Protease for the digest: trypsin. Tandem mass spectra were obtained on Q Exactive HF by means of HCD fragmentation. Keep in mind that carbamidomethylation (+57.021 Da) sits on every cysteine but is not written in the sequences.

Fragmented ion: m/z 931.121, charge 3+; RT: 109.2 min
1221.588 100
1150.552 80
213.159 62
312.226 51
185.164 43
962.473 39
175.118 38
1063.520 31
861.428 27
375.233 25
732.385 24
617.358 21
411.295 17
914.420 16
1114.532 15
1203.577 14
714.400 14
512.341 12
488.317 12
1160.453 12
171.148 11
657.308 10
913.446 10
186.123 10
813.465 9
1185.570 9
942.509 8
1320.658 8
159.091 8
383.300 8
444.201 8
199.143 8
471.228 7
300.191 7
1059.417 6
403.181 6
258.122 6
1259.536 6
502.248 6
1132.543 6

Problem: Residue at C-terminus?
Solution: Arginine, i.e. R.

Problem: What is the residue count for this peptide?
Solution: It has 26 residues.

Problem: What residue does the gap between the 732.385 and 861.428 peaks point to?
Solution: The gap amounts to 129.043; the matching residue is glutamate (E) at residue mass 129.043.

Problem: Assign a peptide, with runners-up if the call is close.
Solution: LVVVTSDVENDGENVASTTEDEITVR [firm]

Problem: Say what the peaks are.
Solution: 171.148 = int VV-CO, 175.118 = y1, 185.164 = a2, 199.143 = int VV, 213.159 = b2, 300.191 = int VVT, 312.226 = b3, 375.233 = y3, 383.300 = a4, 403.181 = int VTSD, 411.295 = b4, 488.317 = y4, 512.341 = b5, 617.358 = y5, 714.400 = b7, 732.385 = y6, 813.465 = b8, 861.428 = y7, 942.509 = b9, 962.473 = y8, 1063.520 = y9, 1132.543 = y10-H2O, 1150.552 = y10, 1203.577 = y11-H2O, 1221.588 = y11, 1320.658 = y12